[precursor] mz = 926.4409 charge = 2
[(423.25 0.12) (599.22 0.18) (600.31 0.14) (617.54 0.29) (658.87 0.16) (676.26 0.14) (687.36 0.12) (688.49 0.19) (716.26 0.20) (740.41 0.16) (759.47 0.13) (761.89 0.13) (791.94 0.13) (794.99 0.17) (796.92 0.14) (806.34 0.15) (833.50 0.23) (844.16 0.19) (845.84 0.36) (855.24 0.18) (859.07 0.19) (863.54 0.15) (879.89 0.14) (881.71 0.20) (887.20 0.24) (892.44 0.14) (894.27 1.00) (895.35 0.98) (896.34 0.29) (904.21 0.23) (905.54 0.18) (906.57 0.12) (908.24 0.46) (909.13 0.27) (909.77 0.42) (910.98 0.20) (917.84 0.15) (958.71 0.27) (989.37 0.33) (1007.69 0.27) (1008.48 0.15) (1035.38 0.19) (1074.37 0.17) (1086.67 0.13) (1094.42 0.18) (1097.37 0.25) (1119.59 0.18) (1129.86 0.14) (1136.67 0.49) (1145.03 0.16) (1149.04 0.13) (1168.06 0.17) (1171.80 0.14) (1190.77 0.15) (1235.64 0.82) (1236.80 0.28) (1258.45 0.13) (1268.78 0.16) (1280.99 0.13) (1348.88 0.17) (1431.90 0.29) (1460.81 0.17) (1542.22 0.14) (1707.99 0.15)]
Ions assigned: 423.25 y3; 894.27 y7; 1007.69 y8; 1136.67 y9; 1235.64 y10; 1348.88 y11; 617.54 b5; 845.84 b7; 958.71 b8; 1119.59 y9-NH3; 688.49 a6; 917.84 p-H2O^2; 1236.80 y10 M+1
Proposed sequence: M(ox)VEQIVELDENLM(ox)EK
Chance of being right: 90%
Mods: oxidation on M1 and oxidation on M13; Elemental formula: C77H130N18O30S2; Monoisotopic mass: 1850.8642 Da; Precursor mass error: +1.7 ppm; Bonds covered: 6 of 14; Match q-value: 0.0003; Taxon: Butyrivibrio fibrisolvens; Precursor neutral mass: 1850.867 Da

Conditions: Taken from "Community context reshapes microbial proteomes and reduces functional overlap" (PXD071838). Protein cleavage by trypsin. The method of fragmentation was CID. MS2 resolution: low (0.5 m/z tolerance).